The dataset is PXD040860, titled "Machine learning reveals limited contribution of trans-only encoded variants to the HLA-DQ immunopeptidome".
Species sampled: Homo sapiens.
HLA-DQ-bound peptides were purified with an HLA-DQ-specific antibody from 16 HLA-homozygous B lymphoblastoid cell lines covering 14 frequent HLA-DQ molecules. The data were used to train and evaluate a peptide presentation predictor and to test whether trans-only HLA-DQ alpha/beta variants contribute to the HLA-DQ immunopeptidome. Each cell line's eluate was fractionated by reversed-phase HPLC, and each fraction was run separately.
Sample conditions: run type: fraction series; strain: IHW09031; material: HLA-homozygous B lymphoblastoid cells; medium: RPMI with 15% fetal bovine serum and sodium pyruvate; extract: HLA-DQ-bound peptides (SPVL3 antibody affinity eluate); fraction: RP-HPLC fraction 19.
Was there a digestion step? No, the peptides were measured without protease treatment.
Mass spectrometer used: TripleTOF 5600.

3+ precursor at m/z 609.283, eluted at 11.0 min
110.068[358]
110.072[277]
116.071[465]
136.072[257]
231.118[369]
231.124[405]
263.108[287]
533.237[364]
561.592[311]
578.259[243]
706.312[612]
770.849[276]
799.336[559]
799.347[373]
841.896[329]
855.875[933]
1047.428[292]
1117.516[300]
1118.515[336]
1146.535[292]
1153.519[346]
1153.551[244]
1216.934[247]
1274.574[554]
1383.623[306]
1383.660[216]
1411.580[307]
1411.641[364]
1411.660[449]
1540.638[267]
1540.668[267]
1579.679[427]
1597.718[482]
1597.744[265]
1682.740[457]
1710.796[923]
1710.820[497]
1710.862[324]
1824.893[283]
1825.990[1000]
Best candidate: EEQRYTCHVQHEGLP
ID confidence: 99%
Molecular formula: C77H116N24O26S
Explained intensity: 45%
Backbone bonds with an ion: 8 of 14
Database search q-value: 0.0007
Marked peaks: 116.071 y1 | 706.312 b5 | 1047.428 b8 | 1146.535 b9 | 1274.574 b10 | 1411.641 b11 | 1540.668 b12 | 770.849 b12 2+ | 1597.718 b13 | 799.347 b13 2+ | 1710.796 b14 | 855.875 b14 2+ | 1579.679 b13-H2O | 1118.515 a9 | 1383.623 a11 | 110.072 imm(H)